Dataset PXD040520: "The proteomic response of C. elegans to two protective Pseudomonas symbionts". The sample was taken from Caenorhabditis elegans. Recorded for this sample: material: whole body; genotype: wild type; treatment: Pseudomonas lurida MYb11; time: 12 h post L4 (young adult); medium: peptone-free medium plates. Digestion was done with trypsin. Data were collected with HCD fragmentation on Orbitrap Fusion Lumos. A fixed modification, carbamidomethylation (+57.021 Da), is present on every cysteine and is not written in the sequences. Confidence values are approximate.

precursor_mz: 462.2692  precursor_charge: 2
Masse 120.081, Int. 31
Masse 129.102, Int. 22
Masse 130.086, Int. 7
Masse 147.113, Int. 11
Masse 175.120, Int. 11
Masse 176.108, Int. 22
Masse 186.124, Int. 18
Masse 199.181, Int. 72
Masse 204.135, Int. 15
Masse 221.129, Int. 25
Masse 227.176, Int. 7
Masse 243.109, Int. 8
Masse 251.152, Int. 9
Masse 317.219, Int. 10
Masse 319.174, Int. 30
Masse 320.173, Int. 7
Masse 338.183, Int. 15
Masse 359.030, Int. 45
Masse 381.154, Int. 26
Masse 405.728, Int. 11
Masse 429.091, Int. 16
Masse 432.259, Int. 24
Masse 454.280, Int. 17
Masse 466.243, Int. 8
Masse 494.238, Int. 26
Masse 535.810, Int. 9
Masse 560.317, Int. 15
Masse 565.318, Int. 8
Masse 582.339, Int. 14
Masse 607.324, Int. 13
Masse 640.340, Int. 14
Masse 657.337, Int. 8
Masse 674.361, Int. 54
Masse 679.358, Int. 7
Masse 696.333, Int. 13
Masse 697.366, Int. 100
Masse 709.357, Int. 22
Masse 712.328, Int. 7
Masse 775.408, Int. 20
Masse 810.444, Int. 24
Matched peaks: y6 = 697.37, a2 = 199.18, int(IDQH) = 494.24, int(DQH) = 381.15, y7 = 810.44, y1-H2O = 129.10, y2-H2O = 186.12, y4 = 454.28, y2 = 204.14, y5 = 582.34, b5 = 607.32, y1 = 147.11, y7^2 = 405.73, y3 = 317.22, y5-NH3 = 565.32, b2 = 227.18, y6-H2O = 679.36, y1-NH3 = 130.09
Best candidate: LIDQHLGK - 50%; LLDQHLGK - 50%
Looks chimeric with: FTNQLGSR [z=2] - y1 = 175.12, y3 = 319.17, y4 = 432.26, y5 = 560.32, y6 = 674.36, y7 = 775.41